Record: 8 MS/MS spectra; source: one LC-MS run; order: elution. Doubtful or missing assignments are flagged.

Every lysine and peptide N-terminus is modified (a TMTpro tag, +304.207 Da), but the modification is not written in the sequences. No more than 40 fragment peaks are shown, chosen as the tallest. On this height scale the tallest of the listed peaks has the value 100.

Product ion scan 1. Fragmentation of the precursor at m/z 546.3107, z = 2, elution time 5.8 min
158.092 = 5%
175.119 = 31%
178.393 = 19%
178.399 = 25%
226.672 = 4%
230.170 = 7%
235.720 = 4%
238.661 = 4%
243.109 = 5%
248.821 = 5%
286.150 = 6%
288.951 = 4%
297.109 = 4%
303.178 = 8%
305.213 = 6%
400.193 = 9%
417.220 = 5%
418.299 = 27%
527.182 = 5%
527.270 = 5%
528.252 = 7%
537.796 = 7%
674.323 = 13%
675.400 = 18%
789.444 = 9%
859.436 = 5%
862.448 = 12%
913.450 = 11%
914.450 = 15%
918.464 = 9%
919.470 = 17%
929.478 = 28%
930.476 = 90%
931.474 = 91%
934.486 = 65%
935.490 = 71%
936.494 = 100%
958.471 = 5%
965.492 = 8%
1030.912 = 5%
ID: no peptide assigned

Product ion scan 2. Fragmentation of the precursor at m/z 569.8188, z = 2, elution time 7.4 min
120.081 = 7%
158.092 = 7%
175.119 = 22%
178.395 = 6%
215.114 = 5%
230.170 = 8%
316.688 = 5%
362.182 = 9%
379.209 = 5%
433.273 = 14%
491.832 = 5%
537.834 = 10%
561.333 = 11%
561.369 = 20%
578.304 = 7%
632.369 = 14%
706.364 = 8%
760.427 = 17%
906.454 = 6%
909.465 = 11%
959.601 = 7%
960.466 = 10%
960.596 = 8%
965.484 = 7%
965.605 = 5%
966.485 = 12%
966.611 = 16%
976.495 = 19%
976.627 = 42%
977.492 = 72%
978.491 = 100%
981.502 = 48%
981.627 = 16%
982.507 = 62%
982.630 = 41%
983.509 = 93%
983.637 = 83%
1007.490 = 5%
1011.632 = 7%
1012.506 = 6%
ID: unassigned

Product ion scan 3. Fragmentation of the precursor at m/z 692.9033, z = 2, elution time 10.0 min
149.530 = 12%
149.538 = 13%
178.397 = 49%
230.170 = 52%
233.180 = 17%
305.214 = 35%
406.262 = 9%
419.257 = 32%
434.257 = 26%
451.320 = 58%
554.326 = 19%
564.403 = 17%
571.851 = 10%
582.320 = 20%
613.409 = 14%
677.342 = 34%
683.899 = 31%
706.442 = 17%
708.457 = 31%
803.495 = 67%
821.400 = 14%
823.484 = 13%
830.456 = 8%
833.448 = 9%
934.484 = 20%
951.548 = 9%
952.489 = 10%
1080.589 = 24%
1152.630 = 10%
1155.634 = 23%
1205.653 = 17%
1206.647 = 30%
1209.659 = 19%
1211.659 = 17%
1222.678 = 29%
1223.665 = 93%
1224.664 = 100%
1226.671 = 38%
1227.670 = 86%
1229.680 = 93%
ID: NYPPGTK (prob. 0.80) / other (prob. 0.20)
Peaks accounted for: [(305.214, "tag ion"), (419.257, "b1"), (451.320, "y1"), (554.326, "a2"), (582.320, "b2"), (683.899, "precursor-H2O^2+"), (706.442, "y4"), (803.495, "y5"), (833.448, "b5")]
Likely also present: EQDGSLK (2+, m/z 692.90): y2 564.403, b3 677.342, y4 708.457, b5 821.400, y5 823.484, b6 934.484, y6 951.548

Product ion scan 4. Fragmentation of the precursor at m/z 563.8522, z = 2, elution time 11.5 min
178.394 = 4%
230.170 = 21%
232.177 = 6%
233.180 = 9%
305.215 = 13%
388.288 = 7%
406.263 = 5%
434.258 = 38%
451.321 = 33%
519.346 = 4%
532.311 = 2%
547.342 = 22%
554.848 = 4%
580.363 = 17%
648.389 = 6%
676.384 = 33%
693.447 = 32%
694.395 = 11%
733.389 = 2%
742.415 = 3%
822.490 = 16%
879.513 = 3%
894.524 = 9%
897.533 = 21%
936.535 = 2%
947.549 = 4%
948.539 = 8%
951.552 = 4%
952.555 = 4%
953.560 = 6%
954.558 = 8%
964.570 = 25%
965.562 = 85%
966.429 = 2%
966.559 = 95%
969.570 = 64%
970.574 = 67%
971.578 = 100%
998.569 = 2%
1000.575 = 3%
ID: unidentified

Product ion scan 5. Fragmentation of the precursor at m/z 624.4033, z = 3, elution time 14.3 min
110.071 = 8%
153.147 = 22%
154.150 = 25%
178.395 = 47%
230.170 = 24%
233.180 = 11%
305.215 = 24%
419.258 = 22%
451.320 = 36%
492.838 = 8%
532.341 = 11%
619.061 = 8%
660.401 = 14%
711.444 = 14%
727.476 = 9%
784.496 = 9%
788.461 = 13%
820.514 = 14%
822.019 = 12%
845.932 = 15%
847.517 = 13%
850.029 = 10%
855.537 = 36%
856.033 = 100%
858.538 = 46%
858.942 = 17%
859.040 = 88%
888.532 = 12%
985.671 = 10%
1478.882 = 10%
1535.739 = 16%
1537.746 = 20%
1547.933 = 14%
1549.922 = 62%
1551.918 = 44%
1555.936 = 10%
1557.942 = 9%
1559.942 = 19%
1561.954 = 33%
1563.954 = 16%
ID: NLQQVTKK (prob. 0.90)
Intensity explained: 14% | Cleavages seen: 6 of 7 | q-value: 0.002
Peaks accounted for: [(305.215, "tag ion"), (419.258, "b1"), (451.320, "y1"), (492.838, "y3^2+"), (532.341, "b2"), (660.401, "b3"), (788.461, "b4")]

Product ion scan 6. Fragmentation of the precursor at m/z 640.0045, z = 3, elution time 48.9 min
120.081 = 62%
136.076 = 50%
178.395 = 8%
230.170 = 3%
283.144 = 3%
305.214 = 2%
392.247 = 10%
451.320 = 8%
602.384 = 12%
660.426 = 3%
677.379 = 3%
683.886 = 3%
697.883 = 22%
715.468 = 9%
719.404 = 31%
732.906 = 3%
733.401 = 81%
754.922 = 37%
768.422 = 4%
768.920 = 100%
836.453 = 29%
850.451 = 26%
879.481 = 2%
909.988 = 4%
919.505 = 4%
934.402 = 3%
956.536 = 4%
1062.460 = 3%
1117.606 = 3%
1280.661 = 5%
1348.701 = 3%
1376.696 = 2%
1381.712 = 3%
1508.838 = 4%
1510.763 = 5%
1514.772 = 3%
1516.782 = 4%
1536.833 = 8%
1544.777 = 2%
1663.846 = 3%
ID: unassigned

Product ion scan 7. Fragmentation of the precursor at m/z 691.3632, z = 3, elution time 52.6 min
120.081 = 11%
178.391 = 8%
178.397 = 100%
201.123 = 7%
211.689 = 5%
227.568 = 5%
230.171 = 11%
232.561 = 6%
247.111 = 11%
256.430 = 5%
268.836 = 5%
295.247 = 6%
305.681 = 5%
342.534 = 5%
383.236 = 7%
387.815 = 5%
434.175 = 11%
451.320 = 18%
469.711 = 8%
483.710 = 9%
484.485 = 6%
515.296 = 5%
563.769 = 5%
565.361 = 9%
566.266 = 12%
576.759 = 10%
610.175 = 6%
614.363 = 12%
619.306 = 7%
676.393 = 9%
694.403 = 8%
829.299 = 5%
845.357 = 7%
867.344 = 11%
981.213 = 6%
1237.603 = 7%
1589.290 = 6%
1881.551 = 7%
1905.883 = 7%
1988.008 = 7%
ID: unidentified

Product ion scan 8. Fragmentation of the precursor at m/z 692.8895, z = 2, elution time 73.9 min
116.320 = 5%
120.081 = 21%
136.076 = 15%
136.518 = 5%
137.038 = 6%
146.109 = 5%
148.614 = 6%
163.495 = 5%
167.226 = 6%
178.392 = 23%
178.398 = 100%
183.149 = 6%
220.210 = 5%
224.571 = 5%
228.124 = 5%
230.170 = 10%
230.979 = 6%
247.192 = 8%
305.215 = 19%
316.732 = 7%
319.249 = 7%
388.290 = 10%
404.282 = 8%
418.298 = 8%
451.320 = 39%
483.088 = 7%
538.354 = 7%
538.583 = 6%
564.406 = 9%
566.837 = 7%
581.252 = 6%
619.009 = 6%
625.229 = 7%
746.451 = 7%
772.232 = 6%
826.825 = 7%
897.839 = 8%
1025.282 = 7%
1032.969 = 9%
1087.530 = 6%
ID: no peptide assigned

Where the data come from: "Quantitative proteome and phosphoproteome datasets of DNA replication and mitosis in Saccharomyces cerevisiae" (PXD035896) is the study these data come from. In terms of species, the sample is from Saccharomyces cerevisiae. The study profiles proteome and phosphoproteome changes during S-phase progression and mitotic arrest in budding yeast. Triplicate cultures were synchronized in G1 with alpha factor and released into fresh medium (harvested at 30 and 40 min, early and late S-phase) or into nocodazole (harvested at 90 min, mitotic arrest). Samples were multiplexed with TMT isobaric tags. Cells harvested by centrifugation, rinsed with 20% TCA, digested, TMT-labelled and multiplexed; proteome and phosphopeptide-enriched fractions analysed on Orbitrap Fusion Lumos and Orbitrap Eclipse. Sample details: strain: W303; material: cells; genotype: wild type; medium: YEPD (yeast extract, peptone, glucose); method: TMT isobaric labelling. Protease: trypsin. Fragmentation technique: HCD.